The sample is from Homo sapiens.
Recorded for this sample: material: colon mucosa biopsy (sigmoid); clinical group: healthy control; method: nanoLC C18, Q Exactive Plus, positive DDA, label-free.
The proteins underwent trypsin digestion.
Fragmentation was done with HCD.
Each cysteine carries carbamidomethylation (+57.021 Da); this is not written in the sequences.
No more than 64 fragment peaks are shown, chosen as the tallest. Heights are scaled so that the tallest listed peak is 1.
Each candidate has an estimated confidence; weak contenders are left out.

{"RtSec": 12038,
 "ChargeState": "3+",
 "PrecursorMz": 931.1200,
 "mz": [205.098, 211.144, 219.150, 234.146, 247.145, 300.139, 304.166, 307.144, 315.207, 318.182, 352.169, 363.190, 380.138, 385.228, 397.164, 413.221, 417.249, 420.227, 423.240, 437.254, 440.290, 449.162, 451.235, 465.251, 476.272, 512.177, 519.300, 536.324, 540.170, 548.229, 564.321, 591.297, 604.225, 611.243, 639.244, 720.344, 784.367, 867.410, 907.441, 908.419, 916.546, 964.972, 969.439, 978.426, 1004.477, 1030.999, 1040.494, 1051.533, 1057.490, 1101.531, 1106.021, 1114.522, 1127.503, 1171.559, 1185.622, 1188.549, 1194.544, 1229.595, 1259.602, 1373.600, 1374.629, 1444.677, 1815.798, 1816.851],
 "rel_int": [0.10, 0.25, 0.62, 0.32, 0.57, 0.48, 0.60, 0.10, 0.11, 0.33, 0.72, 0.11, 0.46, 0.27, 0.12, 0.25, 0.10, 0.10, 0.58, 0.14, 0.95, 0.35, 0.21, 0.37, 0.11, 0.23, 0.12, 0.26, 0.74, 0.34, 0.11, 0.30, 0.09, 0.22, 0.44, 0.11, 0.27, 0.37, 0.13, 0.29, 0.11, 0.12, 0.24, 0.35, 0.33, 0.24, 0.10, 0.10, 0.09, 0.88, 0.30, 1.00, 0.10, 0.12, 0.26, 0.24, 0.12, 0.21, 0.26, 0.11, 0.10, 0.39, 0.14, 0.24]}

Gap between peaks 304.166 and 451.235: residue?
Measured gap 147.069 versus residue mass 147.068: a match to phenylalanine (F).

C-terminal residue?
Lysine, written K.

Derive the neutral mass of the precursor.
Neutral mass = 3 × (m/z − 1.00728) = 2790.338 Da.

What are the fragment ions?
205.10  internal FG
211.14  internal LP
219.15  a_2
234.15  y_2
247.15  b_2
300.14  internal PAM
304.17  b_3
318.18  internal GFL
352.17  internal FGF
363.19  y_3
413.22  internal LPAM
423.24  a_4
451.24  b_4
465.25  internal FGFL
476.27  y_4
536.32  a_5
564.32  b_5
591.30  y_5
720.34  y_6
867.41  y_7
908.42  y_17++
964.97  y_18++
1004.48  y_8
1057.49  y_20-NH3++
1101.53  y_9
1106.02  y_21-NH3++
1114.52  y_21++
1188.55  y_10
1259.60  y_11
1444.68  y_13
1815.80  y_17

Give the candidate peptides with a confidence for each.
{"VFGFLPAMIGGQEGQASPHFEDLESK": "high, 99%"}

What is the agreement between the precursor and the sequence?
Theory gives m/z 931.1180; the error is then +2.1 ppm.

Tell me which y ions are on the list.
y2, y3, y4, y5, y6, y7, y8, y9, y10, y11, y13, y17, y18 and y21.